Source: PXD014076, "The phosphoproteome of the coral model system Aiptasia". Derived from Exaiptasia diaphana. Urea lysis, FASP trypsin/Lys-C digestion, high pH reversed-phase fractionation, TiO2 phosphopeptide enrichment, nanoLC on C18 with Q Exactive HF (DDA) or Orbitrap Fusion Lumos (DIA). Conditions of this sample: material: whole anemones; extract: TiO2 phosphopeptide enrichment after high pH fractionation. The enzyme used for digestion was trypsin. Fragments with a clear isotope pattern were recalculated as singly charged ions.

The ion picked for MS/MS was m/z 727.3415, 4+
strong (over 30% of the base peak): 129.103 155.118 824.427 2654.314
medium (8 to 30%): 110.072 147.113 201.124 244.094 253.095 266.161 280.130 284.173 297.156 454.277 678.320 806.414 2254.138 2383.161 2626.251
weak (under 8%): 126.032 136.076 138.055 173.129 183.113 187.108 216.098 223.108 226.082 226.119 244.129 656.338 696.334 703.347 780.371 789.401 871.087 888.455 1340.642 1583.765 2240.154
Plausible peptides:
1. S(+79.97)INEETVQDKVKDSADDKPASDGIHK | 0.55
2. SINEET(+79.97)VQDKVKDSADDKPASDGIHK | 0.20
3. SINEETVQDKVKDS(+79.97)ADDKPASDGIHK | 0.10
Fragment ions (best match): 110.072 [immonium H], 129.103 [y(1)-H2O], 147.113 [y(1)], 173.129 [int TV-CO], 183.113 [b(2)-H3PO4], 201.124 [int TV], 216.098 [int NE-CO], 226.082 [int NE-H2O], 244.094 [int NE], 244.129 [int DK], 253.095 [a(2)], 266.161 [y(2)-H2O], 284.173 [y(2)], 297.156 [b(3)-H3PO4], 454.277 [y(4)], 656.338 [y(6)], 806.414 [y(8)-H2O], 824.427 [y(8)], 1340.642 [y(13)], 1583.765 [y(15)], 2254.138 [y(21)], 2383.161 [y(22)], 2626.251 [y(24)]